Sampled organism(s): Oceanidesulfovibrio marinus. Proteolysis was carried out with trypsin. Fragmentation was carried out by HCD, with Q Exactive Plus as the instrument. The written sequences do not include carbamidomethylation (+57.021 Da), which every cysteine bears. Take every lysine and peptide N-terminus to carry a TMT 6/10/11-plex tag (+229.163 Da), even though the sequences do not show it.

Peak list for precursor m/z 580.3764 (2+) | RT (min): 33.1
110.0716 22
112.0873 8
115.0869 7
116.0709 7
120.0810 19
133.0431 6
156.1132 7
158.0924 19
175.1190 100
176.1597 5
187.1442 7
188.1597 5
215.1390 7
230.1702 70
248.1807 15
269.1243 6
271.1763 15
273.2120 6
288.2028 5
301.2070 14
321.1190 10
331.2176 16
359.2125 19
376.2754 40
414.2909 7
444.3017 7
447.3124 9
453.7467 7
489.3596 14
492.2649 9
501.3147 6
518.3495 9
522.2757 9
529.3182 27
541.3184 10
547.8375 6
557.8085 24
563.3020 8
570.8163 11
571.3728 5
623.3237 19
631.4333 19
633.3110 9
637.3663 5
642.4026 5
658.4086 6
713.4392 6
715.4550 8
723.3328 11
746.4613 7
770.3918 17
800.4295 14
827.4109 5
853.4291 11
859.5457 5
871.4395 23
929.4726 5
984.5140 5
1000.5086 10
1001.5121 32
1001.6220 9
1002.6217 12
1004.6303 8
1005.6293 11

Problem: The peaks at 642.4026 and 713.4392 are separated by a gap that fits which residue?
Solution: gap=71.0366; residue=alanine (A); residue mass=71.0371

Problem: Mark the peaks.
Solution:
376.2754 → y1
447.3124 → y2
518.3495 → y3
631.4333 → y4
746.4613 → y5
859.5457 → y6
301.2070 → b1
414.2909 → b2
529.3182 → b3
642.4026 → b4
713.4392 → b5
273.2120 → a1
571.3728 → parent-H2O^2
230.1702 → tag ion

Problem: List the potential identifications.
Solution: ALDLAAK [99%]
Probably co-isolated: EYTFTLR/2 at m/z 579.82, with y1 175.1190, y2 288.2028, b2 522.2757, b3 623.3237, y5 637.3663, b4 770.3918, y6 800.4295, b5 871.4395